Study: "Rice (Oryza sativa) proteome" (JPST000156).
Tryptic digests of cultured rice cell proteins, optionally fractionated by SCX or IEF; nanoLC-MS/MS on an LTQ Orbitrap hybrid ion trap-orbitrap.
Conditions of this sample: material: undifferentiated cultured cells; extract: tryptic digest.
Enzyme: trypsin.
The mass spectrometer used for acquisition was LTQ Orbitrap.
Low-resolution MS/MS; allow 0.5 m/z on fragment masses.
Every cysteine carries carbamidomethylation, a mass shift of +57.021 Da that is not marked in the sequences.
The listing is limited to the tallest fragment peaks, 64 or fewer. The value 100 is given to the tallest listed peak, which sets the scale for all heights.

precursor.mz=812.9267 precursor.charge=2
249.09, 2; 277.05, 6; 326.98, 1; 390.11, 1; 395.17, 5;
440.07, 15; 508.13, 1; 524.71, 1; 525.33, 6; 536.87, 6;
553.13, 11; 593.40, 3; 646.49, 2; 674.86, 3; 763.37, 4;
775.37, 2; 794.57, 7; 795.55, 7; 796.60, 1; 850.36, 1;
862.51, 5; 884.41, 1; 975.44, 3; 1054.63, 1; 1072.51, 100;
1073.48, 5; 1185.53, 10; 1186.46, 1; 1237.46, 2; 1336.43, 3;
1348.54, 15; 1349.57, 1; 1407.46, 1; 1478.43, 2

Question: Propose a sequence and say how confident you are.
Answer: IYYLPLSEEEVAAK
ID confidence: 99%

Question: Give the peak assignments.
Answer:
1072.51,y10
440.07,b3
1348.54,y12
553.13,b4
1185.53,y11
525.33,a4
536.87,y10^2
277.05,b2
1073.48,y10 isotope
862.51,y8
763.37,b6
1336.43,b11
674.86,y12^2
593.40,y11^2
975.44,y9
775.37,y7
249.09,a2
1237.46,b10
850.36,b7
1349.57,y12 isotope
1186.46,y11 isotope

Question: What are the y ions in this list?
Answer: y7, y8, y9, y10, y11 and y12.

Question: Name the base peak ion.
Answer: The signal at m/z 1072.51 is annotated y10: the last 10 residues (PLSEEEVAAK), charge 1+.

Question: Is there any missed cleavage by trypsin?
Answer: No, none.

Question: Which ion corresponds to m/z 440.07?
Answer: m/z 440.07: b3, the first 3 residues (IYY), charge 1+.